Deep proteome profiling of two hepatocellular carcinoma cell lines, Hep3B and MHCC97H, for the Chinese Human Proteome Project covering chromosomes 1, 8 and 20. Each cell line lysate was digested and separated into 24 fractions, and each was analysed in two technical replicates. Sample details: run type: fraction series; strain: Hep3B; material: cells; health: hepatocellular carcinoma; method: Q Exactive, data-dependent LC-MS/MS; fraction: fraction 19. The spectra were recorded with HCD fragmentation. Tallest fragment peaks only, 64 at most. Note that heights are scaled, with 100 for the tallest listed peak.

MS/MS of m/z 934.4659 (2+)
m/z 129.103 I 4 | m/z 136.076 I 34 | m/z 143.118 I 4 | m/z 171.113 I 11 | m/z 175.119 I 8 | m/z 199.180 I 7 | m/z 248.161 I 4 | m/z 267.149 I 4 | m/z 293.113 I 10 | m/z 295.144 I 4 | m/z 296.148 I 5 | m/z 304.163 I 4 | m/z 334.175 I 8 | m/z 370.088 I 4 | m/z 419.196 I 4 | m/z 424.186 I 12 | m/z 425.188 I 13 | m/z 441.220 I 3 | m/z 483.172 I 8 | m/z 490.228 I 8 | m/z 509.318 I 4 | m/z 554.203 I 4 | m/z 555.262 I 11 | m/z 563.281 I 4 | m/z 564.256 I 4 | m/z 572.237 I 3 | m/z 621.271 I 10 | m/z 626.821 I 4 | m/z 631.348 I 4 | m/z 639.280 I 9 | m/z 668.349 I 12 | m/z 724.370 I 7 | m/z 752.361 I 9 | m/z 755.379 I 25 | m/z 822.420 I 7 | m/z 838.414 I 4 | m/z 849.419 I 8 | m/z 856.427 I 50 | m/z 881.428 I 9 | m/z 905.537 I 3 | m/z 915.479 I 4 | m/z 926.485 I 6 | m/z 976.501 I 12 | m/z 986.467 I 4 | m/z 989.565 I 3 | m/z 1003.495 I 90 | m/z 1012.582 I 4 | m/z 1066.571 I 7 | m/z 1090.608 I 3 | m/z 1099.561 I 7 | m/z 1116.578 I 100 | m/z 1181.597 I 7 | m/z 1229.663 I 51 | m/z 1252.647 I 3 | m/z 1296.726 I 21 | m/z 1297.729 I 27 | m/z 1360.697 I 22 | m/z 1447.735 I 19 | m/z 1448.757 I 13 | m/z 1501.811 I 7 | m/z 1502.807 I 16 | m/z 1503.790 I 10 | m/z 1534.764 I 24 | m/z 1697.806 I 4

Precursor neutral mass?
1866.917 Da, obtained as 2 × (m/z − 1.00728).

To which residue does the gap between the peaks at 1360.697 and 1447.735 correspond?
Taking the difference yields 87.038, in agreement with serine (S), residue mass 87.032.

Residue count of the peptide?
Length: 16 residues.

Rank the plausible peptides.
1) VAYSSMILFTSLNHER, probability 90%

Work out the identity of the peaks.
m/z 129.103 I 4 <?> | m/z 136.076 I 34 <immonium Y> | m/z 143.118 I 4 <a2> | m/z 171.113 I 11 <b2> | m/z 175.119 I 8 <y1> | m/z 199.180 I 7 <?> | m/z 248.161 I 4 <?> | m/z 267.149 I 4 <?> | m/z 293.113 I 10 <?> | m/z 295.144 I 4 <?> | m/z 296.148 I 5 <?> | m/z 304.163 I 4 <y2> | m/z 334.175 I 8 <b3> | m/z 370.088 I 4 <?> | m/z 419.196 I 4 <internal-SSMI> | m/z 424.186 I 12 <?> | m/z 425.188 I 13 <?> | m/z 441.220 I 3 <y3> | m/z 483.172 I 8 <?> | m/z 490.228 I 8 <b5-H2O> | m/z 509.318 I 4 <?> | m/z 554.203 I 4 <?> | m/z 555.262 I 11 <y4> | m/z 563.281 I 4 <?> | m/z 564.256 I 4 <?> | m/z 572.237 I 3 <?> | m/z 621.271 I 10 <b6-H2O> | m/z 626.821 I 4 <?> | m/z 631.348 I 4 <?> | m/z 639.280 I 9 <b6> | m/z 668.349 I 12 <y5> | m/z 724.370 I 7 <y12(2+)> | m/z 752.361 I 9 <b7> | m/z 755.379 I 25 <y6> | m/z 822.420 I 7 <?> | m/z 838.414 I 4 <y7-H2O> | m/z 849.419 I 8 <y14(2+)> | m/z 856.427 I 50 <y7> | m/z 881.428 I 9 <?> | m/z 905.537 I 3 <?> | m/z 915.479 I 4 <?> | m/z 926.485 I 6 <?> | m/z 976.501 I 12 <?> | m/z 986.467 I 4 <y8-NH3> | m/z 989.565 I 3 <?> | m/z 1003.495 I 90 <y8> | m/z 1012.582 I 4 <?> | m/z 1066.571 I 7 <?> | m/z 1090.608 I 3 <?> | m/z 1099.561 I 7 <y9-NH3> | m/z 1116.578 I 100 <y9> | m/z 1181.597 I 7 <?> | m/z 1229.663 I 51 <y10> | m/z 1252.647 I 3 <?> | m/z 1296.726 I 21 <?> | m/z 1297.729 I 27 <?> | m/z 1360.697 I 22 <y11> | m/z 1447.735 I 19 <y12> | m/z 1448.757 I 13 <?> | m/z 1501.811 I 7 <?> | m/z 1502.807 I 16 <?> | m/z 1503.790 I 10 <?> | m/z 1534.764 I 24 <y13> | m/z 1697.806 I 4 <?>

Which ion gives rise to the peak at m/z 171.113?
m/z 171.113 represents b2, namely the first 2 residues (VA), charge 1+.

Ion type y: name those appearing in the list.
y1, y2, y3, y4, y5, y6, y7, y8, y9, y10, y11, y12, y13 and y14.